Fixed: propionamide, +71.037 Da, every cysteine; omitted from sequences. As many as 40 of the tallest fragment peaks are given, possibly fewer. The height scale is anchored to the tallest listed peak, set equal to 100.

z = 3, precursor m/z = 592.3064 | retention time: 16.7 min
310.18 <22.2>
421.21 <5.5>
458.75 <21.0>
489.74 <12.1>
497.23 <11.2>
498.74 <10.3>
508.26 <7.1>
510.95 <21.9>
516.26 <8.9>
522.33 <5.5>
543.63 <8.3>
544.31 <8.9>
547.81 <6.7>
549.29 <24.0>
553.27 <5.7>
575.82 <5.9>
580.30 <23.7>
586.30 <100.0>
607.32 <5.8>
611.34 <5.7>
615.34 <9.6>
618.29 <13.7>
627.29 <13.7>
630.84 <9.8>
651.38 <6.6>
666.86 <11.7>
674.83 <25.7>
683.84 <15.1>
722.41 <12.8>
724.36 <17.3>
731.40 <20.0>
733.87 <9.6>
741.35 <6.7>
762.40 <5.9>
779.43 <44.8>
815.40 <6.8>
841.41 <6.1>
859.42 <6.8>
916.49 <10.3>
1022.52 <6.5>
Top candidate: EN[Deamidated]AKAKTDHGAEIVYK
Estimated probability: 95%
Modifications: deamidation on N2; Calculated mass: 1773.8897 Da; Explained intensity: 74%; Backbone bonds with an ion: 11 of 15; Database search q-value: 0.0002; From protein: Microtubule-associated protein tau (MAPT, P10636); Residues: 697-712; Taxon: Homo sapiens
Fragment matches: y2 (310.18) | b8-H2O²⁺ (421.21) | y8²⁺ (458.75) | b9-H2O²⁺ (489.74) | b5-H2O (497.23) | b9²⁺ (498.74) | y14³⁺ (510.95) | y9²⁺ (516.26) | y4 (522.33) | y15³⁺ (549.29) | precursor-H2O³⁺ (586.30) | b12-H2O²⁺ (618.29) | b12²⁺ (627.29) | y11²⁺ (630.84) | y5 (651.38) | b13-H2O²⁺ (674.83) | b13²⁺ (683.84) | y6 (722.41) | b14-H2O²⁺ (724.36) | y7-NH3 (762.40) | y7 (779.43) | b8-H2O (841.41) | b8 (859.42) | y8 (916.49)

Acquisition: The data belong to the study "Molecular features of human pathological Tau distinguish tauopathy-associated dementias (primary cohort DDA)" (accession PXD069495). The material is from Homo sapiens. Sample conditions: material: cerebral cortex; clinical group: Alzheimer disease; extract: sarkosyl-insoluble fraction. The enzyme used for digestion was trypsin. Spectra were acquired on timsTOF Pro.